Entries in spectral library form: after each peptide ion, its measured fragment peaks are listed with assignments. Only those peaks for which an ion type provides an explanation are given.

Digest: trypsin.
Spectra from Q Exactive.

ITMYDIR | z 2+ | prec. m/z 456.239
-----
[112.088,6] (immonium R-NH3)
[136.076,24] (immonium Y)
[175.120,86] (y1)
[187.145,20] (a2)
[197.129,7] (b2-H2O)
[215.140,7] (b2)
[271.178,9] (y2-NH3)
[288.204,100] (y2)
[403.230,6] (y3)
[410.139,5] (int MYD)
[566.296,11] (y4)
[697.337,28] (y5)
[798.385,32] (y6)
-----
Estimated probability: 99%

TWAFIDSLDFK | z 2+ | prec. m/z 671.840
-----
[120.081,59] (immonium F)
[129.103,27] (y1-H2O)
[130.087,9] (y1-NH3)
[147.113,19] (y1)
[159.092,24] (immonium W)
[173.129,3] (int SL-CO)
[201.124,6] (int SL)
[203.067,5] (int DS)
[219.112,18] (int AF)
[229.118,5] (int ID)
[260.139,100] (a2)
[288.135,49] (b2)
[294.182,40] (y2)
[298.139,14] (int IDS-H2O)
[316.151,18] (int IDS)
[332.199,4] (int AFI)
[359.171,17] (b3)
[376.186,4] (int FID)
[409.208,22] (y3)
[431.175,7] (int DSLD)
[609.321,8] (y5)
[724.346,5] (y6)
[1055.542,17] (y9)
-----
Estimated probability: 99%